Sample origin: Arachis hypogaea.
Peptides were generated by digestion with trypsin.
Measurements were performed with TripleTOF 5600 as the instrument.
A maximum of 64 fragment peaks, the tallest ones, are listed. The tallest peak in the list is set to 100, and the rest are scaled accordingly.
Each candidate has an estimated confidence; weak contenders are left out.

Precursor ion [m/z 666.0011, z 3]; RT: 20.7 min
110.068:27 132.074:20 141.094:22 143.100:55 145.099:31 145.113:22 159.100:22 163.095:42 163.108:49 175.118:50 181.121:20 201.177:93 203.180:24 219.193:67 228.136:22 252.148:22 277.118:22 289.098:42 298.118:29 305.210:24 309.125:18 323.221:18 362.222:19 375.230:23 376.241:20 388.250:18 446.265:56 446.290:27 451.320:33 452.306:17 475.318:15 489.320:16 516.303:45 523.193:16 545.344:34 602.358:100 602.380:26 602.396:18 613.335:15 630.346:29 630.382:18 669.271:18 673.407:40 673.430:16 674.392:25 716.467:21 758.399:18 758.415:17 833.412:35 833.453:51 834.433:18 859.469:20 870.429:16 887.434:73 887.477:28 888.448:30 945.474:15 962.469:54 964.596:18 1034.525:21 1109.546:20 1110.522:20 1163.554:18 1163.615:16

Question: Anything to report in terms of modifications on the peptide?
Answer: Yes, list an iTRAQ 8-plex tag on the N-terminus and carbamidomethylation on C8.

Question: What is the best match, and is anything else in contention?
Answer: [+304.2054]-PNNQEFEC[+57.0215]AGVALSR, probability 99%

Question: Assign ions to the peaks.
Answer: y_1 (175.118), y_3 (375.230), y_4 (446.265), y_5 (545.344), y_6 (602.358), y_7 (673.407), y_8 (833.412), y_9 (962.469), y_10 (1109.546), b_2 (516.303), b_3 (630.346), b_4 (758.415), b_5 (887.434), b_6 (1034.525), b_7 (1163.554), b_3-17 (613.335), b_5-17 (870.429), cleaved tag (305.210)

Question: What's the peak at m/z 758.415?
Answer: m/z 758.415 is b_4: the first 4 residues (PNNQ), charge 1+.

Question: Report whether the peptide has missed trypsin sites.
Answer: Count: 0.